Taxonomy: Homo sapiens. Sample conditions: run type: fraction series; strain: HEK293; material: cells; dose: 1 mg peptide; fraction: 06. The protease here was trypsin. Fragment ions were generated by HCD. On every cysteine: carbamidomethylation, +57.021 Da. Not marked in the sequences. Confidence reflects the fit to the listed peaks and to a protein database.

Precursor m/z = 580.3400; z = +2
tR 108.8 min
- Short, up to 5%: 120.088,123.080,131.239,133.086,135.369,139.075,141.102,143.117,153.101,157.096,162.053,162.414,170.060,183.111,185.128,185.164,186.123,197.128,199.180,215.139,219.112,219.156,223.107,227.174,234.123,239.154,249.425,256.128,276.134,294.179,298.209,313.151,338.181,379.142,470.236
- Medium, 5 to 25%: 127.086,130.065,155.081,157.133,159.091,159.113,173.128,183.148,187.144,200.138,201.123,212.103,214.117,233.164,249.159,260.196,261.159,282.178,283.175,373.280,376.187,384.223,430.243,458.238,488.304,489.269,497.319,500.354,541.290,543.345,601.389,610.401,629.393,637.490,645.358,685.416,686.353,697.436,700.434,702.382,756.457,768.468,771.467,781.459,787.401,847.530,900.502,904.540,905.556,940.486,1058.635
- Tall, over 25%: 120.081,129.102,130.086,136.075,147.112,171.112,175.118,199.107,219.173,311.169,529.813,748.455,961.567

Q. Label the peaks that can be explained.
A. y1 +K = 147.11 | y2 +L = 260.20 | y3 +L = 373.28 | y4 +N[Deamidated] = 488.30 | y5 +L = 601.39 | y6 +F = 748.46 | y7 +V = 847.53 | y8 +G = 904.54 | y9 +G = 961.57 | y10 +P = 1058.64 | y10²⁺ = 529.81 | b2 +TP = 199.11 | b3 +G = 256.13 | b4 +G = 313.15 | b8 = 787.40 | y1-H2O = 129.10 | y1-NH3 = 130.09 | a2 = 171.11 | int(PG-CO) = 127.09 | int(PG) = 155.08 | int(GV) = 157.10 | int(LL-CO) = 199.18 | int(PGG) = 212.10 | int(GGV) = 214.12 | int(LL) = 227.17 | int(FL-CO) = 233.16 | int(FL) = 261.16 | int(PGGV) = 311.17 | int(FLN[Deamidated]) = 376.19 | int(PGGVF) = 458.24 | int(FLN[Deamidated]L) = 489.27 | immonium F = 120.08

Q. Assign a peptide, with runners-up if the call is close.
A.
- TPGGVFLN[Deamidated]LLK, probability 99%

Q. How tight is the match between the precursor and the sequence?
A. The calculated m/z is 580.3397, so the error is +0.5 ppm.

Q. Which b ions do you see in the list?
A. b2, b3, b4 and b8.

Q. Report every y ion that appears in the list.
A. y1, y2, y3, y4, y5, y6, y7, y8, y9 and y10.